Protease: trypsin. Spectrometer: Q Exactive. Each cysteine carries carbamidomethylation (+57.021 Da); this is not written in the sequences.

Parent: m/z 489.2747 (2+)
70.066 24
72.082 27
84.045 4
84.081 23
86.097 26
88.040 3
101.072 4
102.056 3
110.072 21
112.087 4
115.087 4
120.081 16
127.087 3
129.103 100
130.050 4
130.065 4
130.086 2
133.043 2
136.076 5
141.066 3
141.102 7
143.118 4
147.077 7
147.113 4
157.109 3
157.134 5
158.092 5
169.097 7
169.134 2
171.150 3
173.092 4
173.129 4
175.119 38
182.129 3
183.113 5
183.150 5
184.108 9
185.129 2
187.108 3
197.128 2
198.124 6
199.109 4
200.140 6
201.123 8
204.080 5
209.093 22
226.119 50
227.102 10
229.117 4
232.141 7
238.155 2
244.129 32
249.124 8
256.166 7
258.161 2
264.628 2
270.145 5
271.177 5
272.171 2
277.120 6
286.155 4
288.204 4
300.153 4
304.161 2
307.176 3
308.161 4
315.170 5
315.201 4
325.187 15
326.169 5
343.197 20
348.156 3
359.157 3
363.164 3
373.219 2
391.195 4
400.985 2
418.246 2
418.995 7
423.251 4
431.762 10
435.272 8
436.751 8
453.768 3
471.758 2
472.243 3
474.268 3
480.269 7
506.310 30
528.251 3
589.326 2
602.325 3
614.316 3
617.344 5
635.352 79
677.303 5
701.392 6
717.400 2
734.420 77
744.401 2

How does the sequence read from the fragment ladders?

The precursor, m/z 489.2747 with charge state 2+, has neutral mass 976.535 Da.

y series from the C-terminal end, starting value H2O + H+ (19.018):
y1 175.119: +156.101 = R
y2 288.204: +113.085 = L/I
y3 435.272: +147.068 = F
y4 506.310: +71.038 = A
y5 635.352: +129.042 = E
y6 734.420: +99.068 = V
End of the y ladder to MH+: 243.12 = a mass that would fit D + K, or R + S

Here is the b series, read from the N-terminus and starting from a proton (1.007):
b2 244.129: +243.122 = a mass that would fit D + K, or R + S
b3 343.197: +99.068 = V
b4 472.243: +129.046 = E

The steps fix <gap 243.122>VEAFLR, where a mass stands for residues that they leave open. Each L may be isoleucine.

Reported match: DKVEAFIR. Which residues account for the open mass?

- DK: calculated 243.122, observed 243.122
Peptide mass: 976.534 Da (calculated).

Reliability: 0.99
Fragment matches:
Imm-V 72.082
Imm-E-18 84.045
Imm-K-17 84.081
Imm-L/I 86.097
a1 88.040
Imm-E 102.056
Imm-R-17 112.087
Imm-F 120.081
y1-18 157.109
y1-17 158.092
y1 175.119
int. VE-28 201.123
b2-18 226.119
b2-17 227.102
int. VE 229.117
b2 244.129
y2-17 271.177
y2 288.204
int. VEA 300.153
a3 315.201
b3-18 325.187
b3-17 326.169
b3 343.197
int. EAF 348.156
y3-17 418.246
y7-17(2+) 423.251
y7(2+) 431.762
y3 435.272
b4 472.243
prec-18(2+) 480.269
y4 506.310
y5-18 617.344
y5 635.352
y6-17 717.400
y6 734.420